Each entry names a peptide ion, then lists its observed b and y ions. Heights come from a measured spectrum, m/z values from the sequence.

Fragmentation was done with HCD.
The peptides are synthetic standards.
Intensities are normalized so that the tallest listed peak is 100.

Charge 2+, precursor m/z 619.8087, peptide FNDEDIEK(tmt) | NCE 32
(262.119 27) (b2)
(376.276 49) (y1)
(377.146 23) (b3)
(505.318 100) (y2)
(506.188 4) (b4)
(618.402 47) (y3)
(621.215 9) (b5)
(733.429 53) (y4)
(862.472 22) (y5)
(977.499 41) (y6)
(1091.542 3) (y7)

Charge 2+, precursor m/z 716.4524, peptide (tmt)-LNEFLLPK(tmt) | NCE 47
(343.254 32) (b1)
(376.276 31) (y1)
(457.297 28) (b2)
(473.328 100) (y2)
(586.340 63) (b3)
(699.497 2) (y4)
(733.408 54) (b4)
(846.492 21) (b5)
(959.576 4) (b6)

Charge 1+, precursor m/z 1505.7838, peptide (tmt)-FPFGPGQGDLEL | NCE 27
(377.239 22) (b1)
(474.291 2) (b2)
(621.360 22) (b3)
(678.381 20) (b4)
(775.434 1) (b5)
(828.410 17) (y8)
(832.456 5) (b6)
(885.431 19) (y9)
(960.514 17) (b7)
(1017.536 7) (b8)
(1032.500 3) (y10)
(1129.552 100) (y11)
(1132.562 35) (b9)
(1245.646 11) (b10)
(1374.689 24) (b11)

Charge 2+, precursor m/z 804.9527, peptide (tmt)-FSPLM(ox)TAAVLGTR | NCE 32
(175.119 32) (y1)
(276.167 2) (y2)
(333.188 10) (y3)
(377.239 91) (b1)
(446.272 13) (y4)
(464.271 100) (b2)
(573.321 5) (y11++)
(616.378 8) (y6)
(616.837 6) (y12++)
(674.407 19) (b4)
(687.415 37) (y7)
(788.462 21) (y8)
(821.443 9) (b5)
(922.491 5) (b6)
(993.528 6) (b7)
(1064.565 15) (b8)
(1145.635 34) (y11)
(1163.633 14) (b9)
(1232.667 34) (y12)
(1276.717 7) (b10)
(1333.739 3) (b11)
(1434.786 7) (b12)

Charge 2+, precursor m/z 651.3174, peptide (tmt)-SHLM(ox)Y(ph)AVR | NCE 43
(175.119 100) (y1)
(274.187 8) (y2)
(317.202 47) (b1)
(345.224 10) (y3)
(357.694 19) (b4++)
(454.261 62) (b2)
(479.209 12) (b5++)
(567.345 27) (b3)
(588.254 17) (y4)
(714.381 3) (b4)
(735.290 3) (y5)

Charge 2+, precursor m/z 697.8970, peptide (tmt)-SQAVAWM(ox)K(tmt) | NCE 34
(317.202 57) (b1)
(376.276 64) (y1)
(445.261 61) (b2)
(516.298 84) (b3)
(523.311 22) (y2)
(615.366 100) (b4)
(686.403 91) (b5)
(709.390 21) (y3)
(780.428 24) (y4)
(872.483 25) (b6)
(879.496 9) (y5)
(950.533 6) (y6)
(1019.518 4) (b7)
(1078.592 4) (y7)

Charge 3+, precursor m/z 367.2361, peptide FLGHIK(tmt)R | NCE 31
(175.119 13) (y1)
(261.160 2) (b2)
(266.692 2) (y2++)
(323.234 5) (y3++)
(391.764 7) (y4++)
(420.274 100) (y5++)
(476.816 55) (y6++)

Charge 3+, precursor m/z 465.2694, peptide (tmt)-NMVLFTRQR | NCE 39
(175.119 42) (y1)
(230.143 3) (y3++)
(280.667 5) (y4++)
(303.178 15) (y2)
(344.213 71) (b1)
(354.201 8) (y5++)
(410.743 7) (y6++)
(460.277 9) (y7++)
(475.254 100) (b2)
(525.797 13) (y8++)
(546.315 19) (b7++)
(560.326 6) (y4)
(574.322 72) (b3)
(610.345 6) (b8++)
(687.406 31) (b4)
(707.395 8) (y5)
(820.479 6) (y6)
(834.474 4) (b5)

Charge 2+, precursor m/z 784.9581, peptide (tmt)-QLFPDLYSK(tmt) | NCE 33
(358.229 71) (b1)
(376.276 17) (y1)
(463.308 27) (y2)
(471.313 71) (b2)
(476.271 3) (y6++)
(618.381 83) (b3)
(626.371 18) (y3)
(739.455 48) (y4)
(830.461 37) (b5)
(854.482 7) (y5)
(943.545 9) (b6)
(951.535 100) (y6)
(1098.603 34) (y7)
(1106.608 7) (b7)
(1193.640 3) (b8)
(1211.687 23) (y8)

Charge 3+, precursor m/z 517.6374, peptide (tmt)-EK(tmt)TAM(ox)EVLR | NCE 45
(175.119 100) (y1)
(288.203 8) (y2)
(358.739 6) (b2++)
(359.213 19) (b1)
(387.271 27) (y3)
(409.263 18) (b3++)
(444.781 43) (b4++)
(516.314 13) (y4)
(518.299 6) (b5++)
(582.820 3) (b6++)
(716.471 1) (b2)

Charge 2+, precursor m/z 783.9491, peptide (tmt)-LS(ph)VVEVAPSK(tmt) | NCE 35
(343.254 34) (b1)
(376.276 24) (y1)
(463.308 5) (y2)
(510.253 7) (b2)
(560.361 100) (y3)
(609.321 3) (b3)
(631.398 53) (y4)
(708.389 8) (b4)
(730.466 23) (y5)
(837.432 7) (b5)
(859.509 22) (y6)
(936.500 6) (b6)
(958.577 21) (y7)
(1007.538 5) (b7)
(1057.646 9) (y8)

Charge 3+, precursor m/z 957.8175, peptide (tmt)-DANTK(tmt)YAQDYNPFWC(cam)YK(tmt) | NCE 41
(345.197 44) (b1)
(376.276 54) (y1)
(416.234 13) (b2)
(494.795 24) (b5++)
(530.277 17) (b3)
(539.339 50) (y2)
(576.327 26) (b6++)
(611.845 14) (b7++)
(631.325 11) (b4)
(675.875 19) (b8++)
(699.370 53) (y3)
(733.388 100) (b9++)
(871.941 36) (b11++)
(885.449 32) (y4)
(1032.517 10) (y5)
(1129.570 18) (y6)